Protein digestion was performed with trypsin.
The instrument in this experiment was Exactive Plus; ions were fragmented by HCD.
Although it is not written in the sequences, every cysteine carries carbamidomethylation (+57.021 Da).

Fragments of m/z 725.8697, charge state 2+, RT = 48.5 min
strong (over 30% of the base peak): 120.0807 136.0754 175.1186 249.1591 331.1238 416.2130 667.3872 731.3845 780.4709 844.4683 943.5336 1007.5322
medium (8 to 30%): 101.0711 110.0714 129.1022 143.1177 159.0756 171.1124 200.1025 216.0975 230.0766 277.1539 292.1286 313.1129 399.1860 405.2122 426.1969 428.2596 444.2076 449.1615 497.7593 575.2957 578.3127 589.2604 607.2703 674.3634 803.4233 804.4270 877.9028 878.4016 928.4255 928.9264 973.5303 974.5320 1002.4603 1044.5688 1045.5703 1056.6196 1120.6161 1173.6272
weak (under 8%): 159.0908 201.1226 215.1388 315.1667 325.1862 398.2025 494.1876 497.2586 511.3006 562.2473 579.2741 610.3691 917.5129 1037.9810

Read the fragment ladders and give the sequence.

The precursor, m/z 725.8697 with charge state 2+, has neutral mass 1449.725 Da.

We read the y series from the C-terminus, starting from water plus a proton (19.018):
y1 175.1186: +156.1008 = R
y(n) 428.2596: +253.1410 = a gap consistent with P + R
y(n) 575.2957: +147.0361 = M(+15.99)
y(n) 674.3634: +99.0677 = V
y(n) 731.3845: +57.0211 = G
y(n) 844.4683: +113.0838 = L/I
y(n) 1007.5322: +163.0639 = Y
y(n) 1120.6161: +113.0839 = L/I
Beyond the last y ion, up to the whole peptide (MH+): 330.12 = an open gap

Series: b; read from: N-terminus; start: a proton (1.007):
b2 159.0756: +158.0683 = a gap consistent with A + S, or G + T
b3 216.0975: +57.0219 = G
b4 331.1238: +115.0263 = D
b5 444.2076: +113.0838 = L/I
b6 607.2703: +163.0627 = Y

Putting the steps together: <158.0683>GDLYLGVM(+15.99)<253.1410>R. This is not a full sequence. Mass does not tell L from I, so L stands for either.

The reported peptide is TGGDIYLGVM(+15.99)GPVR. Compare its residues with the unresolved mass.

- TG: calculated 158.069, observed 158.0683
- GPV: calculated 253.143, observed 253.1410
Whole peptide: calculated 1449.729 Da, measured 1449.725.

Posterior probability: 99%
Peak labels: 175.1186 y1 | 428.2596 y4 | 575.2957 y5 | 674.3634 y6 | 731.3845 y7 | 844.4683 y8 | 1007.5322 y9 | 1120.6161 y10 | 159.0756 b2 | 216.0975 b3 | 331.1238 b4 | 444.2076 b5 | 607.2703 b6 | 511.3006 y5-64 | 610.3691 y6-64 | 667.3872 y7-64 | 780.4709 y8-64 | 943.5336 y9-64 | 1056.6196 y10-64 | 313.1129 b4-18 | 426.1969 b5-18 | 589.2604 b6-18 | 416.2130 a5 | 579.2741 a6 | 143.1177 internal-LG-28 | 171.1124 internal-LG | 230.0766 internal-GGD | 249.1591 internal-IY-28 | 277.1539 internal-IY | 136.0754 Y immonium